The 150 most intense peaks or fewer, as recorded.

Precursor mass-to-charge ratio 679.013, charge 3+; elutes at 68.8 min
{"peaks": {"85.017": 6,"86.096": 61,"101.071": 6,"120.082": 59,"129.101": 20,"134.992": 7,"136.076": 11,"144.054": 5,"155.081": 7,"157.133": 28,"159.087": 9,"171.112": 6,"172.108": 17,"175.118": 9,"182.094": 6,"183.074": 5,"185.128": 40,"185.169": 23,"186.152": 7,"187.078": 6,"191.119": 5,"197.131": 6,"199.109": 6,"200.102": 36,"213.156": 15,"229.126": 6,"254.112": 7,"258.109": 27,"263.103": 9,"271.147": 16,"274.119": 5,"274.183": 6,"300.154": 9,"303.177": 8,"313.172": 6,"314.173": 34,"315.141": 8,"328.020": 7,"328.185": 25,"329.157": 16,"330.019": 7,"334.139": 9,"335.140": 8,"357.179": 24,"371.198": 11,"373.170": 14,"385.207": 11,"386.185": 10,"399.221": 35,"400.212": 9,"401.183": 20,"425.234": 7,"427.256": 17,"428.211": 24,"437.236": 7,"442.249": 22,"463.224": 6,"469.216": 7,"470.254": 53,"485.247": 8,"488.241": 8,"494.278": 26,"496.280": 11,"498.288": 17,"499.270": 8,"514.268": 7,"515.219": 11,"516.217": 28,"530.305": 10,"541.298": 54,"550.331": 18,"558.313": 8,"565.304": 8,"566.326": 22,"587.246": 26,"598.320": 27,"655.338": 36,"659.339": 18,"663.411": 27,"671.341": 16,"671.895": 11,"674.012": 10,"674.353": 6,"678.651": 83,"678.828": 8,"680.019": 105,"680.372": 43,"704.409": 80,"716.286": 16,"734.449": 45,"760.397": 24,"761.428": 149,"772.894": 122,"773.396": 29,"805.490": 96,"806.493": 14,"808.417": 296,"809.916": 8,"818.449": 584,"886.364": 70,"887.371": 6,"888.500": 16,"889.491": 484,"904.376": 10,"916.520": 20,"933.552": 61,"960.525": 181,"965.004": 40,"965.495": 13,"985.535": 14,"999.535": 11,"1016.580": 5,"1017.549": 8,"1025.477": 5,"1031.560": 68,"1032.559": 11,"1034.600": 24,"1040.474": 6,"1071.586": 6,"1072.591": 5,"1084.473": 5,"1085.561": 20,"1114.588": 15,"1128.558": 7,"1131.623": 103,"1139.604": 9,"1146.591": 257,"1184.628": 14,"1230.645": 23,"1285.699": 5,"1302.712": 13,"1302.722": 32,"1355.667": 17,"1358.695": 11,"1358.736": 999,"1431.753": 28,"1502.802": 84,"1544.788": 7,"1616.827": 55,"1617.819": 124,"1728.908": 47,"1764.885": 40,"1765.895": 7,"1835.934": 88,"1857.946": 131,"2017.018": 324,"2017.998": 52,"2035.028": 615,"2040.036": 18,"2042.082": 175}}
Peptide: QAAFDAEGNPTQAALGFAKK
How sure: 99%
Modified residues: none
Molecular formula: C90H139N25O29
Monoisotopic mass: 2034.0171 Da
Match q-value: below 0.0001
Taxon: Pseudomonas fluorescens
Peak annotations: {"86.096": "immonium L/I", "101.071": "a1", "120.082": "immonium F", "129.101": "y1-H2O", "172.108": "a2", "182.094": "b2-H2O", "183.074": "b2-NH3", "200.102": "b2", "254.112": "b3-NH3", "401.183": "b4-NH3", "515.219": "b5-H2O", "516.217": "b5-NH3", "550.331": "y5", "566.326": "y11 2+", "587.246": "b6-NH3", "663.411": "y6", "716.286": "b7-NH3", "734.449": "y7", "805.490": "y8", "806.493": "y8 isotope", "886.364": "b9-H2O", "887.371": "b9-H2O isotope", "904.376": "b9", "916.520": "y9-NH3", "933.552": "y9", "1016.580": "y10-H2O", "1017.549": "y10-NH3", "1034.600": "y10", "1084.473": "b11-H2O", "1285.699": "y13-NH3", "1302.712": "y13", "1431.753": "y14", "1502.802": "y15", "1617.819": "y16", "1764.885": "y17", "1765.895": "y17 isotope", "1835.934": "y18", "2035.028": "p"}

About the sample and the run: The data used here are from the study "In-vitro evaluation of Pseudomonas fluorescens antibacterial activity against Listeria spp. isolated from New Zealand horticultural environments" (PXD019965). The sample analysed here came from Pseudomonas fluorescens. Sample conditions: material: cells; medium: BHI broth; time: 24 h growth; extract: whole-cell lysate, tryptic digest. Proteins were proteolysed with trypsin. MS/MS acquired on TripleTOF 6600.